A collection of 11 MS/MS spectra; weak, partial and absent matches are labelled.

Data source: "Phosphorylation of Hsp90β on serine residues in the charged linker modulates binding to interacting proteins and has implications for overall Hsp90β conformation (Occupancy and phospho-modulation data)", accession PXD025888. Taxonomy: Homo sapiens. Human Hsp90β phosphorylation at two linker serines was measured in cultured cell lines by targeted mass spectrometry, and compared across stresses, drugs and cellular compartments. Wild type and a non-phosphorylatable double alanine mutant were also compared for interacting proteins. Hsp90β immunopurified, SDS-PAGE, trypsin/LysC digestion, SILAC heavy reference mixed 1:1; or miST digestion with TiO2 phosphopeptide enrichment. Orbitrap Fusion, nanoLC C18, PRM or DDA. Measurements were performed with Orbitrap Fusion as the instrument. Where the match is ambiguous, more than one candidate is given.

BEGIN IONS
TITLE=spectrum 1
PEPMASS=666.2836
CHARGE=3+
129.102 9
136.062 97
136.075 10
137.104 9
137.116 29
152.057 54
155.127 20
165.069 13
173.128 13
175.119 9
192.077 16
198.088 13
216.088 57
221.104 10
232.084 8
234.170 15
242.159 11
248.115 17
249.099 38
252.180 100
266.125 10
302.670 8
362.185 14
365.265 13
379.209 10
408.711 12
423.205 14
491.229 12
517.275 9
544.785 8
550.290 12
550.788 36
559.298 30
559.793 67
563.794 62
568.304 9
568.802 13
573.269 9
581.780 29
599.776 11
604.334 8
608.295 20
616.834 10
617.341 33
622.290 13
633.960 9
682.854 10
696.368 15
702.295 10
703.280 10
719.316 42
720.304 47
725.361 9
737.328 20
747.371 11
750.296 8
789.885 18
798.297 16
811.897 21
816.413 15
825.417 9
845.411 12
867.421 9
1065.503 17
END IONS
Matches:
- QHLENDPGS(ph)NEDTDIPK(+8) (firm, 98%)
Modified residues: phosphorylation on S9 and a heavy SILAC label on K17; Matched intensity: 35%; Backbone bonds with an ion: 9 of 16
What each peak is: {"155.127": "y1", "252.180": "y2", "365.265": "y3", "696.368": "y6", "825.417": "y7", "266.125": "b2", "379.209": "b3", "622.290": "b5", "737.328": "b6", "137.116": "y1-H2O", "234.170": "y2-H2O", "1065.503": "y10-H3PO4", "581.780": "y11-H3PO4^2+", "248.115": "b2-H2O", "249.099": "b2-NH3", "362.185": "b3-NH3", "491.229": "b4-NH3", "719.316": "b6-H2O", "720.304": "b6-NH3"}

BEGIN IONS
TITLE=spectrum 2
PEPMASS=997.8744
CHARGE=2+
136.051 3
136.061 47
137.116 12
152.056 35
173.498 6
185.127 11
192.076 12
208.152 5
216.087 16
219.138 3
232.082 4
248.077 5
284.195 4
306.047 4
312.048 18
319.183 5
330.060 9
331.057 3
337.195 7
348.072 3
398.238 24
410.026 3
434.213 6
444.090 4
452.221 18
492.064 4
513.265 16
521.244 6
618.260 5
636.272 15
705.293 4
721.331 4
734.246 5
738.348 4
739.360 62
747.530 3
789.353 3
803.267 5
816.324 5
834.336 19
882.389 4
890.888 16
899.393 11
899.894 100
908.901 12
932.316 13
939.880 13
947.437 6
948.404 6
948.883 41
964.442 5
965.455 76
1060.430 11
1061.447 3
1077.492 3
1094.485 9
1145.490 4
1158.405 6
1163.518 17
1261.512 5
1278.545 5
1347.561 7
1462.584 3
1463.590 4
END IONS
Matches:
- K(+8)AEDS(ph)DS(ph)EPEPEDNVR(+10) (firm, 99%)
Modified residues: a heavy SILAC label on K1, phosphorylation on S5, phosphorylation on S7 and a heavy SILAC label on R16; Matched intensity: 44%; Backbone bonds with an ion: 10 of 15
What each peak is: {"185.127": "y1", "284.195": "y2", "398.238": "y3", "513.265": "y4", "739.360": "y6", "965.455": "y8", "208.152": "b2", "337.195": "b3", "452.221": "b4", "734.246": "b6", "947.437": "y8-H2O", "1163.518": "y10-H3PO4", "1278.545": "y11-H3PO4", "319.183": "b3-H2O", "434.213": "b4-H2O", "521.244": "b5-H3PO4", "636.272": "b6-H3PO4", "803.267": "b7-H3PO4", "932.316": "b8-H3PO4", "1158.405": "b10-H3PO4", "948.883": "prec-H3PO4^2+"}

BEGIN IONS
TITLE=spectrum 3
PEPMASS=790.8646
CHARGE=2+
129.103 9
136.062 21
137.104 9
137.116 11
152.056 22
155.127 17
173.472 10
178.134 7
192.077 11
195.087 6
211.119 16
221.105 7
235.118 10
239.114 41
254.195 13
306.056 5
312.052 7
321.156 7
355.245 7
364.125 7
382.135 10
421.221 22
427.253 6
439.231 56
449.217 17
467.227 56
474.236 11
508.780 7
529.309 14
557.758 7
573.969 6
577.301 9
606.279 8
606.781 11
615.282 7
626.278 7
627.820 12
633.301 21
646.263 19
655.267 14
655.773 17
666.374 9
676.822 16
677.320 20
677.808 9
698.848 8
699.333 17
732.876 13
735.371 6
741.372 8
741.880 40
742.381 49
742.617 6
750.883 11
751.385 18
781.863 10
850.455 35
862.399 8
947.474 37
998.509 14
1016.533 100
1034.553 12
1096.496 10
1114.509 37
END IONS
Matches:
- IDTHPS(ph)PSHSSTVK(+8) (firm, 98%)
Modified residues: phosphorylation on S6 and a heavy SILAC label on K14; Matched intensity: 60%; Backbone bonds with an ion: 7 of 13
What each peak is: {"155.127": "y1", "254.195": "y2", "355.245": "y3", "529.309": "y5", "666.374": "y6", "850.455": "y8", "1114.509": "y10", "557.758": "y10^2+", "467.227": "b4", "137.116": "y1-H2O", "1016.533": "y10-H3PO4", "1096.496": "y10-H2O", "577.301": "y11-H3PO4^2+", "627.820": "y12-H3PO4^2+", "449.217": "b4-H2O", "633.301": "b6-H3PO4", "615.282": "b12-H3PO4^2+", "655.267": "b12-H2O^2+", "439.231": "a4", "741.880": "prec-H3PO4^2+", "781.863": "prec-H2O^2+", "211.119": "internal TH-CO", "221.105": "internal TH-H2O", "235.118": "internal HP", "239.114": "internal TH", "655.773": "b12-H2O^2+ iso1", "742.381": "prec-H3PO4^2+ iso1"}

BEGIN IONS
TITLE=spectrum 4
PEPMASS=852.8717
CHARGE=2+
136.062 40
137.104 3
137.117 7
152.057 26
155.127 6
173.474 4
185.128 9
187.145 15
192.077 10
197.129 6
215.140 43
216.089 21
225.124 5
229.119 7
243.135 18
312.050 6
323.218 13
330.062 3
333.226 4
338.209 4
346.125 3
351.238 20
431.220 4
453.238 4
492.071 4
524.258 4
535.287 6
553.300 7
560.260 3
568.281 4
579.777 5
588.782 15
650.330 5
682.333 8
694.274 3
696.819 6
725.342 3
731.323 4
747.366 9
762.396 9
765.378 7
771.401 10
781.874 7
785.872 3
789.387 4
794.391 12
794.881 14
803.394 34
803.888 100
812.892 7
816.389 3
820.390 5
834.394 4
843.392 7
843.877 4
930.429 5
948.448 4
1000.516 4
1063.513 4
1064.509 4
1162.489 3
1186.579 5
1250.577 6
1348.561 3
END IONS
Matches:
- TLTDEVNS(ph)PDSDR(+10)R(+10) (fair, 75%)
- TLTDEVNSPDS(ph)DR(+10)R(+10) (speculative, 20%)
Positional isomers that this scan does not fully resolve.
What each peak is for the first candidate: {"185.128": "y1", "351.238": "y2", "553.300": "y4", "765.378": "y6", "215.140": "b2", "431.220": "b4", "560.260": "b5", "333.226": "y2-H2O", "535.287": "y4-H2O", "747.366": "y6-H2O", "834.394": "y7-H3PO4", "948.448": "y8-H3PO4", "524.258": "y9-H3PO4^2+", "588.782": "y10-H3PO4^2+", "696.819": "y12-H3PO4^2+", "197.129": "b2-H2O", "187.145": "a2", "803.888": "prec-H3PO4^2+", "843.877": "prec-H2O^2+", "229.119": "internal EV", "346.125": "internal TDE"}

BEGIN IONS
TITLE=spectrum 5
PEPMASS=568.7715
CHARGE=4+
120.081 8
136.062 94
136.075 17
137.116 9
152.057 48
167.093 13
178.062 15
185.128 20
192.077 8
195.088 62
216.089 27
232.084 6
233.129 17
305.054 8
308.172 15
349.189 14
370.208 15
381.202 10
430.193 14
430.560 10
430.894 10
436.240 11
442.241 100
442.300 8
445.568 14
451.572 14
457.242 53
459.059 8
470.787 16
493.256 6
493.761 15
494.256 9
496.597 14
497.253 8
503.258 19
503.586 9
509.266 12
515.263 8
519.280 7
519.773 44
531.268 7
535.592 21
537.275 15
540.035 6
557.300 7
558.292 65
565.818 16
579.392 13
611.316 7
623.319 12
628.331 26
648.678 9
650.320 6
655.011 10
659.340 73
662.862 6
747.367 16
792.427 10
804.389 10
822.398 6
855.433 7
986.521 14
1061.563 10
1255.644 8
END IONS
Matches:
- GHLSR(+10)PEAQSLS(ph)PYTTSANR(+10) (good, 95%)
Modified residues: a heavy SILAC label on R5, phosphorylation on S12 and a heavy SILAC label on R20; Matched intensity: 37%; Backbone bonds with an ion: 10 of 19
What each peak is: {"185.128": "y1", "370.208": "y3", "457.242": "y4", "558.292": "y5", "659.340": "y6", "822.398": "y7", "195.088": "b2", "308.172": "b3", "986.521": "b9", "493.761": "b9^2+", "537.275": "b10^2+", "804.389": "y7-H2O", "1255.644": "b12-H3PO4", "628.331": "b12-H3PO4^2+", "167.093": "a2", "136.075": "Y immonium", "494.256": "b9^2+ iso1"}

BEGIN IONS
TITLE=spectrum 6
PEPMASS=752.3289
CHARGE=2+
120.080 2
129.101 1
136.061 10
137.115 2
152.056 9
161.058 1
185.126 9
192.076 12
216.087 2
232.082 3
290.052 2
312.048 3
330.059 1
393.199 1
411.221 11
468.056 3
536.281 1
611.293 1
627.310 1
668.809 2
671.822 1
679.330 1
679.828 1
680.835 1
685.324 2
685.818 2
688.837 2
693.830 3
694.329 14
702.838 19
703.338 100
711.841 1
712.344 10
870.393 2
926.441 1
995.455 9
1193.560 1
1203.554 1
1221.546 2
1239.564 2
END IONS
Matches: not identified

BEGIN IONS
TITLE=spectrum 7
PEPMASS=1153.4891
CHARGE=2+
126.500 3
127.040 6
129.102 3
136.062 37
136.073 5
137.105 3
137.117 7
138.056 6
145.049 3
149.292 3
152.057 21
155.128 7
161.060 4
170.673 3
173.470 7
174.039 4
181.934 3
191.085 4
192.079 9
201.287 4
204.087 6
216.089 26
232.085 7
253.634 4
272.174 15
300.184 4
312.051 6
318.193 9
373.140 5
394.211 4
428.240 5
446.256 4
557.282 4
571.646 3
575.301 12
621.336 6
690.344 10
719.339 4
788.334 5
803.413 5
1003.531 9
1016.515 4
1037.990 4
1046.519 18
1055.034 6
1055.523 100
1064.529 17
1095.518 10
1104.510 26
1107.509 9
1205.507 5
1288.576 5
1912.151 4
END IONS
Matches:
- R(+10)TGS(ph)NIS(ph)GASSDISLDEQYK(+8) (tentative, 50%)
- R(+10)TGS(ph)NISGAS(ph)SDISLDEQYK(+8) (speculative, 15%)
- R(+10)TGS(ph)NISGASS(ph)DISLDEQYK(+8) (speculative, 15%)
- R(+10)T(ph)GSNIS(ph)GASSDISLDEQYK(+8) (speculative, 10%)
Positional isomers that this scan does not fully resolve.
What each peak is for the first candidate: {"155.128": "y1", "318.193": "y2", "446.256": "y3", "575.301": "y4", "690.344": "y5", "803.413": "y6", "1003.531": "y8", "137.117": "y1-H2O", "300.184": "y2-H2O", "428.240": "y3-H2O", "557.282": "y4-H2O", "394.211": "b4-H3PO4", "621.336": "b6-H3PO4", "788.334": "b7-H3PO4", "1205.507": "b12-H3PO4", "1104.510": "prec-H3PO4^2+", "373.140": "internal DEQ", "136.073": "Y immonium"}

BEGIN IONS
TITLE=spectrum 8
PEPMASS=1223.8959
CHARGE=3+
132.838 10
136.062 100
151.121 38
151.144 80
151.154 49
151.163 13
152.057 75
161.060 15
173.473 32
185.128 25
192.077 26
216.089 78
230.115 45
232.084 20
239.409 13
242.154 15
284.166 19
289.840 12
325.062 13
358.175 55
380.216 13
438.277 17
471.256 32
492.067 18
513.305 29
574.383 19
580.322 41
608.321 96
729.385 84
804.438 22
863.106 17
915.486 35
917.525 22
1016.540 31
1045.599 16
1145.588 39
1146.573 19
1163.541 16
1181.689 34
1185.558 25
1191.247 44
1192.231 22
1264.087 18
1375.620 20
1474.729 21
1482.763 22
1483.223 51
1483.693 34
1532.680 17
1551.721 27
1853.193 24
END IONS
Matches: unidentified

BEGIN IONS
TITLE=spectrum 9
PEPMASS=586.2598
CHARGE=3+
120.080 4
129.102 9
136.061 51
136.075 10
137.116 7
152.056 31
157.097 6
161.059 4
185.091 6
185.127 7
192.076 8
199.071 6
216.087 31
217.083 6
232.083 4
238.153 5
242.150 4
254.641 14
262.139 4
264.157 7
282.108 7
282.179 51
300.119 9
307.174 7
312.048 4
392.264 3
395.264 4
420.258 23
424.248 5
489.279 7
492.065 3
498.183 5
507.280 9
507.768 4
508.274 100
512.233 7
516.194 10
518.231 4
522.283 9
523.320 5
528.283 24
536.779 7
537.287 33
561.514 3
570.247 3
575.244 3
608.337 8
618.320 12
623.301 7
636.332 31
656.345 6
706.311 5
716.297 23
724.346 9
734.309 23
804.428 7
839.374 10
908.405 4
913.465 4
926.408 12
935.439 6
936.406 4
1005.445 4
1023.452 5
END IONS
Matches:
- R(+10)AS(ph)ISEPSDTDPEPR(+10) (firm, 98%)
Modified residues: a heavy SILAC label on R1, phosphorylation on S3 and a heavy SILAC label on R15; Matched intensity: 54%; Backbone bonds with an ion: 10 of 14
What each peak is: {"185.127": "y1", "282.179": "y2", "508.274": "y4", "254.641": "y4^2+", "623.301": "y5", "724.346": "y6", "839.374": "y7", "926.408": "y8", "1023.452": "y9", "512.233": "y9^2+", "238.153": "b2", "518.231": "b4", "734.309": "b6", "1005.445": "y9-H2O", "307.174": "b3-H3PO4", "420.258": "b4-H3PO4", "636.332": "b6-H3PO4", "716.297": "b6-H2O", "935.439": "b9-H3PO4", "706.311": "a6", "157.097": "internal PS-CO", "185.091": "internal PS", "199.071": "internal SE-H2O", "217.083": "internal SE", "282.108": "internal PSD-H2O", "300.119": "internal PSD", "516.194": "internal PSDTD"}

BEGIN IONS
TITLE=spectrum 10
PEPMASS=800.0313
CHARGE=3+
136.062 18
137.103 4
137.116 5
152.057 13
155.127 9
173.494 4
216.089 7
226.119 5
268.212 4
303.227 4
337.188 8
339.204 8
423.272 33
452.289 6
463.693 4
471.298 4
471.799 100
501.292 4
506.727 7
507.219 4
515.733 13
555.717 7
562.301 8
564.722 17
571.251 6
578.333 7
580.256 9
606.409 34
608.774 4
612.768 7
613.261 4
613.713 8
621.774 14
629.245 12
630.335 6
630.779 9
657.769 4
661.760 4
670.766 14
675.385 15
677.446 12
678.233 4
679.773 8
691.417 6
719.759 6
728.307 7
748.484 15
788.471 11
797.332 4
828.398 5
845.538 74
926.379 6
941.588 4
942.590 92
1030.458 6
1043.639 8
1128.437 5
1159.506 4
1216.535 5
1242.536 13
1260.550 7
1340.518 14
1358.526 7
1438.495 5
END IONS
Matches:
- K(+8)R(+10)ES(ph)ES(ph)ESDETPPAAPQLIK(+8) (good, 95%)
Modified residues: a heavy SILAC label on K1, a heavy SILAC label on R2, phosphorylation on S4, phosphorylation on S6 and a heavy SILAC label on K20; Matched intensity: 67%; Backbone bonds with an ion: 11 of 19
What each peak is: {"155.127": "y1", "268.212": "y2", "606.409": "y5", "677.446": "y6", "748.484": "y7", "845.538": "y8", "423.272": "y8^2+", "942.590": "y9", "471.799": "y9^2+", "1043.639": "y10", "303.227": "b2", "728.307": "b5", "613.713": "b9^2+", "678.233": "b10^2+", "137.116": "y1-H2O", "578.333": "y11-NH3^2+", "501.292": "b4-H3PO4", "630.335": "b5-H3PO4", "797.332": "b6-H3PO4", "926.379": "b7-H3PO4", "463.693": "b7-H3PO4^2+", "1128.437": "b9-H3PO4", "564.722": "b9-H3PO4^2+", "629.245": "b10-H3PO4^2+", "1358.526": "b11-H3PO4", "1438.495": "b11-H2O", "679.773": "b11-H3PO4^2+", "226.119": "internal PQ", "337.188": "internal PPAA", "339.204": "internal PQL", "452.289": "internal PQLI", "562.301": "internal PPAAPQ"}

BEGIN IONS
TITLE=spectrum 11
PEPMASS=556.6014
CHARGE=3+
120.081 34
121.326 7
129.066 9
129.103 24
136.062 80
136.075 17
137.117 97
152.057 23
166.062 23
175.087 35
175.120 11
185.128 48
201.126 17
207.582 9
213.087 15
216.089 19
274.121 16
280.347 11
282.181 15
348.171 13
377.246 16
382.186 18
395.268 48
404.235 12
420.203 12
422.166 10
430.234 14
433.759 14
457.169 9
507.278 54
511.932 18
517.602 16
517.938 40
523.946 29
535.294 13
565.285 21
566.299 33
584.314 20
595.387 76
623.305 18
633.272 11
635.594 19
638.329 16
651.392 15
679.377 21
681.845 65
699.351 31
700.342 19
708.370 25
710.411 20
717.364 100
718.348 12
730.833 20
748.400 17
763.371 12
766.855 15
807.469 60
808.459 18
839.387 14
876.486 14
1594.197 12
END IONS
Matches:
- K(+8)ASFDHS(ph)PDSLPLR(+10) (firm, 99%)
Modified residues: a heavy SILAC label on K1, phosphorylation on S7 and a heavy SILAC label on R14; Matched intensity: 44%; Backbone bonds with an ion: 6 of 13
What each peak is: {"185.128": "y1", "395.268": "y3", "595.387": "y5", "710.411": "y6", "807.469": "y7", "404.235": "y7^2+", "730.833": "y12^2+", "876.486": "y8-H3PO4", "507.278": "y9-H3PO4^2+", "638.329": "y11-H3PO4^2+", "681.845": "y12-H3PO4^2+", "717.364": "y13-H3PO4^2+", "763.371": "b7-H3PO4", "382.186": "b7-H3PO4^2+", "422.166": "b7-H2O^2+", "523.946": "prec-H3PO4^3+", "201.126": "internal SL", "213.087": "internal PD", "120.081": "F immonium", "808.459": "y7 iso1"}